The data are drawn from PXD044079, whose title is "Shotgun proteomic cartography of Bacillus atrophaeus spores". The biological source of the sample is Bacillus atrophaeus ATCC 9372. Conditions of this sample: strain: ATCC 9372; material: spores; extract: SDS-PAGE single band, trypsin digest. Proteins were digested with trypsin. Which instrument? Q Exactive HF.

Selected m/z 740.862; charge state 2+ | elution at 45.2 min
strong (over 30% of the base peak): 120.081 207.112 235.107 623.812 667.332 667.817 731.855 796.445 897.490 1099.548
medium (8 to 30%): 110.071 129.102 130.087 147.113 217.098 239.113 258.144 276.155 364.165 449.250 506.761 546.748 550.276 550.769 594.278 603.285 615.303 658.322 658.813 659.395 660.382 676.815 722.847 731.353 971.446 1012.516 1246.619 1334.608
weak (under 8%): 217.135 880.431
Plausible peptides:
  FSFSDTHNRLEK | 99%
Mods: none; Formula: C65H97N19O21; Explained intensity: 86%; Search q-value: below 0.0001; Protein match: Oxalate decarboxylase (BATR1942_14555, A0ABN3ZFJ5); Residues: 50-61; Species: Bacillus atrophaeus; Residues whose order the peaks leave open: H7-R9
Fragment annotation:
mz,ion
110.071,H immonium
120.081,F immonium
129.102,y1-H2O
130.087,y1-NH3
147.113,y1
207.112,a2
217.098,b2-H2O
235.107,b2
239.113,int TH
258.144,y2-H2O
276.155,y2
364.165,b3-H2O
449.250,y7^2
506.761,y8^2
546.748,b9^2
550.276,y9^2
594.278,b10-H2O^2
603.285,b10^2
615.303,y10-NH3^2
623.812,y10^2
658.322,y11-H2O^2
658.813,b11-H2O^2
667.332,y11^2
667.817,b11^2
731.855,p-H2O^2
796.445,y6
897.490,y7
1012.516,y8
1099.548,y9
1246.619,y10
1334.608,b11